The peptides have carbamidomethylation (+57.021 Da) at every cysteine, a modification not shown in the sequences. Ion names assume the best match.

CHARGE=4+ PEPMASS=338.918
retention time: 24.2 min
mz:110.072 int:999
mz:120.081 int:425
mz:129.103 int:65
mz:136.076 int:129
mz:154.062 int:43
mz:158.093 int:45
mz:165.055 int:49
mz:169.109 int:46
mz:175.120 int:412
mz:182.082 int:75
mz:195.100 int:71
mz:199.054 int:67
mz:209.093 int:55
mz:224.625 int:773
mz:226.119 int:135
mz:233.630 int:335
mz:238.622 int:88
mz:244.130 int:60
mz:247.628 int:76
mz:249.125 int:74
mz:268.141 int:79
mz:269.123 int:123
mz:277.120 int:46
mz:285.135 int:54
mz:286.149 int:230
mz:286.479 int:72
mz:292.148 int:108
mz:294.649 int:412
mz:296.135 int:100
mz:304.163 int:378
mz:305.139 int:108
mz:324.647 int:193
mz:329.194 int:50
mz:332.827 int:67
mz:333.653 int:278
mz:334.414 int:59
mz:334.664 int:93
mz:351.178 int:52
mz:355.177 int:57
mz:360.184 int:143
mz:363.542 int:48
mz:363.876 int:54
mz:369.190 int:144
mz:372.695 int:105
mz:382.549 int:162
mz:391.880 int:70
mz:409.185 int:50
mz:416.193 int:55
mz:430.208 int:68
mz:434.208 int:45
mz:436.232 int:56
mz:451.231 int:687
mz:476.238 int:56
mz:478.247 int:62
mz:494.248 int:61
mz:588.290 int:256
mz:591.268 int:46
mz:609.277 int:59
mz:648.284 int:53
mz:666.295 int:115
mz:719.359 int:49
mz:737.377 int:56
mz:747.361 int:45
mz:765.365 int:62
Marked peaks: 110.07 [imm. H], 120.08 [imm. F], 158.09 [y1-NH3], 175.12 [y1], 226.12 [y3^2], 238.62 [b4-H2O^2], 247.63 [b4^2], 249.13 [int FE-CO], 268.14 [b2-H2O], 269.12 [b2-NH3], 277.12 [int FE], 285.14 [int HF], 286.15 [b2], 294.65 [y4^2], 296.14 [b5-H2O^2], 304.16 [y2], 305.14 [b5^2], 324.65 [b6-H2O^2], 329.19 [a3], 332.83 [y8^3], 333.65 [b6^2], 334.41 [p-H2O^4], 334.66 [p-NH3^4], 372.70 [y6^2], 409.19 [int HDGV], 430.21 [y7^2], 434.21 [y3-NH3], 451.23 [y3], 476.24 [b4-H2O], 494.25 [b4], 588.29 [y4], 591.27 [b5-H2O], 609.28 [b5], 648.28 [b6-H2O], 666.30 [b6], 747.36 [b7-H2O], 765.37 [b7]
Likeliest peptide: ERAHDGVHFER
Estimated confidence: 0.99
Elemental formula: C57H85N21O18
Calculated mass: 1351.6381 Da
Cleavages seen: 9 of 10
Protein match: Phosphoethanolamine/phosphocholine phosphatase (PHOSPHO1, Q8TCT1)

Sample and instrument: In terms of species, the sample is from Homo sapiens. Proteolysis was carried out with trypsin. Note that fragmentation was by HCD.